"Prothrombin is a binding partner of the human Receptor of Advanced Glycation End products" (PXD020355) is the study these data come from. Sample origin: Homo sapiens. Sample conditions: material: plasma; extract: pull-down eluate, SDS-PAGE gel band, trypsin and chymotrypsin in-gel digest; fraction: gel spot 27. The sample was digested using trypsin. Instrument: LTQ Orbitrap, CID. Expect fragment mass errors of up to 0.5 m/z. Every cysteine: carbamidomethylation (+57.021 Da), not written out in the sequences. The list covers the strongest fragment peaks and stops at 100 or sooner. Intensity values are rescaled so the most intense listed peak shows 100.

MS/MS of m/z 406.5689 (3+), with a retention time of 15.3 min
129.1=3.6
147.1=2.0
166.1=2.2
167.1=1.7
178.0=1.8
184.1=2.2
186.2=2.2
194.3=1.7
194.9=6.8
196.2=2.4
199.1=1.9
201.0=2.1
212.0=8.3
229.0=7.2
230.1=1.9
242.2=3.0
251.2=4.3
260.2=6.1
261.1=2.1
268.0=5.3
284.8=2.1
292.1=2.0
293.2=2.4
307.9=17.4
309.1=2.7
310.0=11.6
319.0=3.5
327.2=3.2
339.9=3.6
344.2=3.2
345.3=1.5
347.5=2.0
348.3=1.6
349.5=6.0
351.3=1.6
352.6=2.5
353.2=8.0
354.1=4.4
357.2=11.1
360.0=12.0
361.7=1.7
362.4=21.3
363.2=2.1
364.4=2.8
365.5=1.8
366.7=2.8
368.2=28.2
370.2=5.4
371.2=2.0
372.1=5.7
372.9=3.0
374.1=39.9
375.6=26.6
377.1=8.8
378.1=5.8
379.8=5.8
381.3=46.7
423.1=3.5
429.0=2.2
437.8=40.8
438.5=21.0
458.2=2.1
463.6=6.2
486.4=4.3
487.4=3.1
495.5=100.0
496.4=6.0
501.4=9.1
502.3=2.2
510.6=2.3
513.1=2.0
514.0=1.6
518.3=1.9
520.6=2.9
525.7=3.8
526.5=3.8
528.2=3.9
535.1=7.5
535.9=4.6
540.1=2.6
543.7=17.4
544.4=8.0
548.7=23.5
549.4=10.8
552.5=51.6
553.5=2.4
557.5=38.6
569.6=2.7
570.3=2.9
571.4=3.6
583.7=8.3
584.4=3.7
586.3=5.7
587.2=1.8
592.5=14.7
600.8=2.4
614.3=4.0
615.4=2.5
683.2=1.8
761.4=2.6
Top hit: NNDIM[Oxidation]LIKLK
Match confidence: 99%
Modified residues: oxidation on M5 | Matched intensity: 36% | Bond coverage: 7 of 9 | From protein: Serine protease 1 (PRSS1, P00760) | Position in protein: 105-114 | Taxon: Bos taurus | Precursor neutral mass: 1216.685 Da | Termini: one end was not made by the enzyme | Residues the ladder does not order: I7-K8, L9-K10
Labelled peaks:
212.0 b2-NH3
229.0 b2
260.2 y2
307.9 y5²⁺
344.2 b3
381.3 y6²⁺
437.8 y7²⁺
495.5 y8²⁺
501.4 y4
502.3 y4 iso1
552.5 y9²⁺
761.4 y6